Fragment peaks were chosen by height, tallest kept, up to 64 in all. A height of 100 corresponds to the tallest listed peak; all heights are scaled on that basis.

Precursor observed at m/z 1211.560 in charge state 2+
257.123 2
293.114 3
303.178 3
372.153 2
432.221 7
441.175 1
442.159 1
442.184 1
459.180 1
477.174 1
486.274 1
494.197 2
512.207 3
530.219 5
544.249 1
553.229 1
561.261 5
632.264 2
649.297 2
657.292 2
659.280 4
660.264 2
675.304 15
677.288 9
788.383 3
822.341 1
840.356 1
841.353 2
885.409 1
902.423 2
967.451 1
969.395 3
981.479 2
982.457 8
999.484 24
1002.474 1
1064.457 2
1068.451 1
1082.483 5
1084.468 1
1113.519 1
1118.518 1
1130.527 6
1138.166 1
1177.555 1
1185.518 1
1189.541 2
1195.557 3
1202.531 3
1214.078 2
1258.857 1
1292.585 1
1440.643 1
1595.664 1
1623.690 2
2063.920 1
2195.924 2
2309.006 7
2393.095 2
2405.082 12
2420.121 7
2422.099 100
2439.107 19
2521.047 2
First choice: DQQSAFYEILN(-nh3)MPNLNEEQR
Confidence in the match: fair, 75%
Lower-ranked matches: something else (speculative, 25%)
Precursor neutral mass: 2421.105 Da
Annotated peaks: QQ internal at 257.12, YE internal at 293.11, y2 at 303.18, b3 at 372.15, y3 at 432.22, b4-H2O at 441.18, b4-NH3 at 442.16, b4 at 459.18, b5-H2O at 512.21, b5 at 530.22, y4 at 561.26, a6 at 649.30, y5-H2O at 657.29, b6-H2O at 659.28, b6-NH3 at 660.26, y5 at 675.30, b6 at 677.29, y6 at 788.38, b7-H2O at 822.34, b7 at 840.36, y7-NH3 at 885.41, y7 at 902.42, b8 at 969.40, y8-H2O at 981.48, y16++ at 982.46, y8 at 999.48, b9-H2O at 1064.46, b9 at 1082.48, y9-NH3 at 1113.52, y9 at 1130.53, b10-H2O at 1177.56, b10 at 1195.56, p-H2O++ at 1202.53, b11 at 1292.59, p at 2422.10

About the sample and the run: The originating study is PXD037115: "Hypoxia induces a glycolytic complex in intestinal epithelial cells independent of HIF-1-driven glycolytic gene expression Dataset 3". The sample is from Homo sapiens. Sample details: strain: Caco-2; material: cells. Protein cleavage by trypsin. Spectrometer: Q Exactive. Fragment m/z values are singly charged equivalents where a charge could be assigned, and as recorded otherwise.